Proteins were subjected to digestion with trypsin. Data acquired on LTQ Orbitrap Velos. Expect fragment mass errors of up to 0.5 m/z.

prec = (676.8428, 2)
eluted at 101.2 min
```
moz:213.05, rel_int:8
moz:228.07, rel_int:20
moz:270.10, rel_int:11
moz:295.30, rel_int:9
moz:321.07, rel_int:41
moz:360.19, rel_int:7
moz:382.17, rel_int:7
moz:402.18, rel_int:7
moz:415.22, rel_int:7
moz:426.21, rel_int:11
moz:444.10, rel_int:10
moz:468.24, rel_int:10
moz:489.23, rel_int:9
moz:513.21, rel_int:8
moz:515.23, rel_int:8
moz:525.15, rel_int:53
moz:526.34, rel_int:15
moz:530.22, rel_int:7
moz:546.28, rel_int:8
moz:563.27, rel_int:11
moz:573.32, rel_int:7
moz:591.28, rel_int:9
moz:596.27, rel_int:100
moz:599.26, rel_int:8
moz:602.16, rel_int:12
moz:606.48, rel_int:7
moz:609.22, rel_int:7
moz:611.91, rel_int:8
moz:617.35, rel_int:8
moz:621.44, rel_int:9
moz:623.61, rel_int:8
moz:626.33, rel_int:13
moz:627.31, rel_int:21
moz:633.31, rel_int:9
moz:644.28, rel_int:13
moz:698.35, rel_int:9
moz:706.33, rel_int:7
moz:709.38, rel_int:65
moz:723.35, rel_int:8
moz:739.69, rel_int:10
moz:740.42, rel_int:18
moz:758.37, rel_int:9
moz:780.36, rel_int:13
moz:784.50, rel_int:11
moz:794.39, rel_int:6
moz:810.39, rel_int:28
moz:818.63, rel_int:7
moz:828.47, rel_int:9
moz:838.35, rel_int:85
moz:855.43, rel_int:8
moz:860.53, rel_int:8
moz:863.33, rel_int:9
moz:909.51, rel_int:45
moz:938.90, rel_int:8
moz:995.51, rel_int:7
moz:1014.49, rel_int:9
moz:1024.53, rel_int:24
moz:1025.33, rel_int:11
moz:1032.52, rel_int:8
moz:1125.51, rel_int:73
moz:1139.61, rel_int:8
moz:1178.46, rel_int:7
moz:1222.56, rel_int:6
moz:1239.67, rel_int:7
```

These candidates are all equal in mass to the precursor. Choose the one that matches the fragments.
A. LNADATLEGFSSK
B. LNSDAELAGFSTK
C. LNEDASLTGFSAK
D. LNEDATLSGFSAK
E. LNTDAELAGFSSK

LNTDAELAGFSSK, listed as E.

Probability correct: 99%
Peaks accounted for: y6 596.27, y8 838.35, y11 1125.51, y7 709.38, y5 525.15, y9 909.51, y3 321.07, b8-H2O 810.39, y10 1024.53, b6-NH3 627.31, b2 228.07, y5 isotope 526.34, b6-H2O 626.33, b6 644.28, b4-H2O 426.21, y11++ 563.27, y4 468.24, b4 444.10, b10-H2O 1014.49, b8 828.47, y10++ 513.21, b10 1032.52, b5 515.23, y12 1239.67, a12 1178.46, y12-NH3 1222.56